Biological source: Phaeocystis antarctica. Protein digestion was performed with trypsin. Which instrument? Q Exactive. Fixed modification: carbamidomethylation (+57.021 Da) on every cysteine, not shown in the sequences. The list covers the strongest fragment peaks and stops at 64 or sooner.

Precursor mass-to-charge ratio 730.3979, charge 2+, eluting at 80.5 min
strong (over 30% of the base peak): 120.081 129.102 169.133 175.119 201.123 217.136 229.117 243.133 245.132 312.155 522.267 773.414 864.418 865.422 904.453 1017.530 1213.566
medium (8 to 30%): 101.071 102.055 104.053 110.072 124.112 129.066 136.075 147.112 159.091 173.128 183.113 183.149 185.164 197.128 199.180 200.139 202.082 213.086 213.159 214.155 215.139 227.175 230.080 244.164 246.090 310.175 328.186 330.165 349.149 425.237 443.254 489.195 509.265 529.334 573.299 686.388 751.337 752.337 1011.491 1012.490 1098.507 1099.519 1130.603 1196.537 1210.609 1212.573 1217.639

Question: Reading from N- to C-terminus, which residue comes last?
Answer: Arginine, i.e. R.

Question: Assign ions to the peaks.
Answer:
| m/z | ion |
|---|---|
| 175.12 | y1 +R |
| 573.30 | y5 |
| 686.39 | y6 +L |
| 773.41 | y7 +S |
| 904.45 | y8 +M |
| 1017.53 | y9 +L |
| 509.27 | y9 2+ |
| 1130.60 | y10 +I |
| 1217.64 | y11 +S |
| 243.13 | b2 +IE |
| 330.17 | b3 +S |
| 443.25 | b4 +I |
| 312.16 | b3-H2O |
| 425.24 | b4-H2O |
| 215.14 | a2 |
| 102.06 | immonium E |
| 104.05 | immonium M |

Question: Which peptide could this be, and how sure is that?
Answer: IESILMSLPETAR
Certainty: 99%

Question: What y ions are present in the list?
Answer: y1, y5, y6, y7, y8, y9, y10 and y11.

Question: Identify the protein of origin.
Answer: coproporphyrinogen oxidase (PANT1444_LOCUS7953, A0A7S0EH10), residues 359 to 371 (not unique: other genes encoding it, 1).

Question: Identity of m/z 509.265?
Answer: The peak at m/z 509.265 belongs to y9 2+, i.e. the last 9 residues (LMSLPETAR), charge 2+.